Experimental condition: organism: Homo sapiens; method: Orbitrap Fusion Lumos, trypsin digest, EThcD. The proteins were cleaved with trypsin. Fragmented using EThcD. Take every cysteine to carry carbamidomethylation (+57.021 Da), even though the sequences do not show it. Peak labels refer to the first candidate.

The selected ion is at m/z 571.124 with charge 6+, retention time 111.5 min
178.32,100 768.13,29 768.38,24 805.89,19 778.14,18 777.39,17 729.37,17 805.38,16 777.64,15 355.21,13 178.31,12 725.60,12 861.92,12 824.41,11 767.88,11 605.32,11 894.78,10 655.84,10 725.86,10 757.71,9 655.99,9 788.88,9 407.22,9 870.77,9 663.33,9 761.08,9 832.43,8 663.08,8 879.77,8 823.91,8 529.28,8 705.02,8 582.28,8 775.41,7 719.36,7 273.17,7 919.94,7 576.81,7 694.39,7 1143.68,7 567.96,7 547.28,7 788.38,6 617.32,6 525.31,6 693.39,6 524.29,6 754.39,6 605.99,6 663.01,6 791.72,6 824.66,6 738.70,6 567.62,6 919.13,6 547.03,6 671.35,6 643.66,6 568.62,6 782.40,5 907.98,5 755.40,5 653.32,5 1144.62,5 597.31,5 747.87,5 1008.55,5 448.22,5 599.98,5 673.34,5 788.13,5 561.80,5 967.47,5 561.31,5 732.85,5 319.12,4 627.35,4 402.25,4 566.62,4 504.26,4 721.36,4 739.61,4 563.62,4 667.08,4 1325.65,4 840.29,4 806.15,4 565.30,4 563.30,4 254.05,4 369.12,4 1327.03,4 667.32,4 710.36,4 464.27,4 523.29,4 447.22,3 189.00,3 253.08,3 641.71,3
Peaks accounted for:
  1325.65 y12
  504.26 y14^3+
  710.36 y19^3+
  407.22 z8^2+
  719.36 z13^2+
  747.87 z14^2+
  805.38 z15^2+
  861.92 z16^2+
  655.99 z18^3+
  705.02 z19^3+
  738.70 z20^3+
  757.71 z21^3+
  671.35 b6
  355.21 c3
  525.31 c5
  775.41 c7
  576.81 c10^2+
  605.32 c11^2+
  655.84 c12^2+
  729.37 c13^2+
  529.28 c14^3+
  567.62 c15^3+
  643.66 c17^3+
  754.39 c20^3+
  832.43 c22^3+
  870.77 c23^3+
  448.22 internal DGKF
  567.96 c15^3+ 13C
  805.89 z15^2+ 13C
Match: ISHLGYSYITGTFKDLDGKFSFDAAKPEDAK (99%)
Formula: C157H233N37O49
Calculated mass: 3420.6878 Da
Intensity explained: 29%
Precursor neutral mass: 3420.700 Da